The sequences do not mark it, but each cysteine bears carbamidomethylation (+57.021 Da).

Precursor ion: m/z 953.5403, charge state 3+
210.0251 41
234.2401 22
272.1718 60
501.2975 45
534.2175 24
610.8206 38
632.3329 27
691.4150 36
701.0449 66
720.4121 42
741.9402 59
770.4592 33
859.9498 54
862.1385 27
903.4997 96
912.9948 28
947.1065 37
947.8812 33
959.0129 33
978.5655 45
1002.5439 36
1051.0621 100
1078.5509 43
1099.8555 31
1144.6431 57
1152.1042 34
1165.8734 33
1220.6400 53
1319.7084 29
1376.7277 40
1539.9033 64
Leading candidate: YIYNRSPAIAAVGPIKQLPDFKQIR
ID confidence: 0.90
Competing matches: none close
PTMs: none | Molecular formula: C133H212N36O34 | Calculated monoisotopic mass: 2857.5967 Da | Intensity explained: 46% | Cleavages seen: 7 of 24 | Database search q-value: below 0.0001 | Protein match: Mitochondrial-processing peptidase subunit beta (PMPCB, O75439) | Precursor neutral mass: 2857.599 Da | Order taken from the database: Y1-I9, P14-K16, Q17-L18, P19-D20, F21-R25
Matched peaks: 903.4997 -> y7, 1539.9033 -> y13, 741.9402 -> y12^2, 1144.6431 -> y9, 1220.6400 -> b11, 978.5655 -> b18^2, 1078.5509 -> b9, 1376.7277 -> b13, 610.8206 -> b11^2, 691.4150 -> y5, 770.4592 -> y13^2, 1319.7084 -> b12, 912.9948 -> b17-H2O^2

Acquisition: Organisms in this study: Homo sapiens and Mus musculus. The protein sample was treated with trypsin for digestion. Instrument used: Q Exactive.